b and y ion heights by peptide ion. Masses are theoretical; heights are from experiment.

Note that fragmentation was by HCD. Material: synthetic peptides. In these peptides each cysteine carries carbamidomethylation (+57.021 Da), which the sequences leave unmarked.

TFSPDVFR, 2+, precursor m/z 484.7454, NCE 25
175.12 (I=20) <y1>
249.12 (I=480) <b2>
317.17 (I=210) <y5++>
322.19 (I=30) <y2>
336.16 (I=130) <b3>
360.69 (I=200) <y6++>
421.26 (I=80) <y3>
536.28 (I=60) <y4>
633.34 (I=530) <y5>
720.37 (I=1000) <y6>
867.44 (I=30) <y7>

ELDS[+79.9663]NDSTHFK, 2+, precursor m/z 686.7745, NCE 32
147.11 (I=600) <y1>
243.13 (I=250) <b2>
294.18 (I=1000) <y2>
431.24 (I=670) <y3>
532.29 (I=380) <y4>
619.32 (I=910) <y5>
622.25 (I=170) <y10++>
734.35 (I=790) <y6>
848.39 (I=320) <y7>
1015.39 (I=470) <y8>
1130.42 (I=170) <y9>

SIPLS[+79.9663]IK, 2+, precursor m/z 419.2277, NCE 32
147.11 (I=240) <y1>
201.12 (I=370) <b2>
260.20 (I=150) <y2>
298.18 (I=40) <b3>
319.17 (I=1000) <y5++>
411.26 (I=120) <b4>
427.20 (I=100) <y3>
540.28 (I=60) <y4>
637.33 (I=470) <y5>

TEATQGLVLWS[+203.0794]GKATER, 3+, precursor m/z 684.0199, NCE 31
175.12 (I=110) <y1>
231.10 (I=1000) <b2>
302.13 (I=340) <b3>
304.16 (I=30) <y2>
403.18 (I=120) <b4>
405.21 (I=20) <y3>
476.25 (I=130) <y4>
531.24 (I=40) <b5>
588.26 (I=30) <b6>
604.34 (I=100) <y5>
661.36 (I=260) <y6>
675.36 (I=20) <y10++>
701.35 (I=80) <b7>
760.41 (I=70) <y12++>
873.95 (I=110) <b15++>
910.48 (I=90) <y15++>
951.47 (I=70) <y7>
1137.55 (I=100) <y8>
1250.64 (I=80) <y9>
1349.71 (I=30) <y10>

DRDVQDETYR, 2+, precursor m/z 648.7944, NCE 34
175.12 (I=280) <y1>
272.14 (I=80) <b2>
338.18 (I=50) <y2>
387.16 (I=110) <b3>
439.23 (I=150) <y3>
480.21 (I=10) <b8++>
486.23 (I=30) <b4>
568.27 (I=390) <y4>
591.28 (I=1000) <y9++>
614.29 (I=120) <b5>
683.30 (I=110) <y5>
729.32 (I=310) <b6>
811.36 (I=120) <y6>
858.36 (I=100) <b7>
910.43 (I=100) <y7>
959.41 (I=60) <b8>
1025.45 (I=120) <y8>
1122.47 (I=40) <b9>